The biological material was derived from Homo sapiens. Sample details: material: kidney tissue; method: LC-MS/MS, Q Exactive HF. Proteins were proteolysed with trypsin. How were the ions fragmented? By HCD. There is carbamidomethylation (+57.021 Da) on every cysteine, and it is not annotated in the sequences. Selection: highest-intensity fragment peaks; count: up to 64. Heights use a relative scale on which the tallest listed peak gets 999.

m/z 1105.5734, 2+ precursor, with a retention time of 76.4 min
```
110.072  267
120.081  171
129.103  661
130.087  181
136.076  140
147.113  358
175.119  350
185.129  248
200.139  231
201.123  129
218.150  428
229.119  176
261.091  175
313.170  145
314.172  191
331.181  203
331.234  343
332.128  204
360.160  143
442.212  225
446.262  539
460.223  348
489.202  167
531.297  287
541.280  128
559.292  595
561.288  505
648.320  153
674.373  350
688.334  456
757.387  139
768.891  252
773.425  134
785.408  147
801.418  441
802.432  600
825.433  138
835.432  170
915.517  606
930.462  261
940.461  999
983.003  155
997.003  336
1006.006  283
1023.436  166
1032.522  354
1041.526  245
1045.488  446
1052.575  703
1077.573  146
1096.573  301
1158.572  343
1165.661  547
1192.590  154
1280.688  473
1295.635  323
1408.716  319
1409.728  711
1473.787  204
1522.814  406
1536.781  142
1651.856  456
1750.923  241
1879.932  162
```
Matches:
- KAMEVEIEDLHLQIDDIAK - 99%
Modified residues: none
Chemical formula: C96H160N24O33S
Monoisotopic mass: 2209.1300 Da
Intensity explained: 89%
Backbone bonds with an ion: 18 of 18
From protein: Unconventional myosin-XVIIIa (MYO18A, Q92614)
Taxon: Homo sapiens
Observed mass: 2209.132 Da
Ions assigned: Imm-H 110.072, y1-H2O 129.103, y1-NH3 130.087, y1 147.113, int(IA) 185.129, b2 200.139, y2-NH3 201.123, y2 218.150, int(EV) 229.119, int(ME) 261.091, b3-H2O 313.170, b3 331.181, y3 331.234, int(AME) 332.128, int(MEV) 360.160, b4-H2O 442.212, y4 446.262, b4 460.223, int(MEVE) 489.202, a5 531.297, b5-H2O 541.280, b5 559.292, y5 561.288, b11 2+ 648.320, y6 674.373, b6 688.334, b13 2+ 768.891, a7 773.425, y7-NH3 785.408, b7 801.418, y7 802.432, b14 2+ 825.433, y8 915.517, b8 930.462, b16 2+ 940.461, b17 2+ 997.003, y17 2+ 1006.006, b18 2+ 1032.522, y18 2+ 1041.526, b9 1045.488, y9 1052.575, p-H2O 2+ 1096.573, b10 1158.572, y10 1165.661, y11 1280.688, b11 1295.635, b12 1408.716, y12 1409.728, y13 1522.814, b13 1536.781, y14 1651.856, y15 1750.923